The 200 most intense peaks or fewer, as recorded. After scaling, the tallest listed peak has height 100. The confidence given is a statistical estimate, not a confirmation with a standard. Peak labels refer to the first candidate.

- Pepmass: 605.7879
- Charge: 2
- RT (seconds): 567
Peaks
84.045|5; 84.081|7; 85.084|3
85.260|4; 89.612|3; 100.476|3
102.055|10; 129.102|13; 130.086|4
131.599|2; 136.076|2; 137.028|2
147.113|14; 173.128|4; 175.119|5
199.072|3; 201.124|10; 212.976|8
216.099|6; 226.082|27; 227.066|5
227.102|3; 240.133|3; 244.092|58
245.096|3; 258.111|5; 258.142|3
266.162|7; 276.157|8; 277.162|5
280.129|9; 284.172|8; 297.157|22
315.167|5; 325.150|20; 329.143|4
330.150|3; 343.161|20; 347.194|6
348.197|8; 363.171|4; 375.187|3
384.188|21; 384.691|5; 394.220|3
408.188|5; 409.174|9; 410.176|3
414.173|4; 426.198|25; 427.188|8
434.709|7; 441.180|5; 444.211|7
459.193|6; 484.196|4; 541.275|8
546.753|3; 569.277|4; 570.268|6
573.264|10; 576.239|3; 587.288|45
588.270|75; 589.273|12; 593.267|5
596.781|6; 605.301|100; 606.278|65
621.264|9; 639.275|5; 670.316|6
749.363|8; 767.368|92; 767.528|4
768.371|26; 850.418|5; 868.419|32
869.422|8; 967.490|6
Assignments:
147.113  y1
284.172  y2
541.275  y4
767.368  y6
384.188  y6++
868.419  y7
434.709  y7++
967.490  y8
244.092  b2
343.161  b3
444.211  b4
670.316  b6
129.102  y1-H2O
130.086  y1-NH3
266.162  y2-H2O
394.220  y3-H2O
749.363  y6-H2O
375.187  y6-H2O++
850.418  y7-H2O
226.082  b2-H2O
227.066  b2-NH3
325.150  b3-H2O
426.198  b4-H2O
427.188  b4-NH3
102.055  a1
216.099  a2
315.167  a3
596.781  p-H2O++
173.128  internal-VT-CO
201.124  internal-VT
227.102  internal-PE
258.111  internal-EQ
621.264  internal-PEEQH
84.045  imm. E-H2O
84.081  imm. K-NH3
245.096  b2 13C
384.691  y6++ 13C
768.371  y6 13C
869.422  y7 13C
Ranking:
#1 ENVTPEEQHK [99%]
Formula: C50H79N15O20
Calculated mass: 1209.5626 Da
Mass error: -1.1 ppm
Explained intensity: 52%
Bond coverage: 6 of 9

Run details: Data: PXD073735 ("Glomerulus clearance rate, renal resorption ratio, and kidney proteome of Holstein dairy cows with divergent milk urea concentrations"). The sample derives from Bos taurus. Experimental condition: strain: German Holstein; material: kidney cortex and medulla; medium: total mixed ration, 15% crude protein. Protease for the digest: trypsin. The mass spectrometer used for acquisition was Q Exactive HF.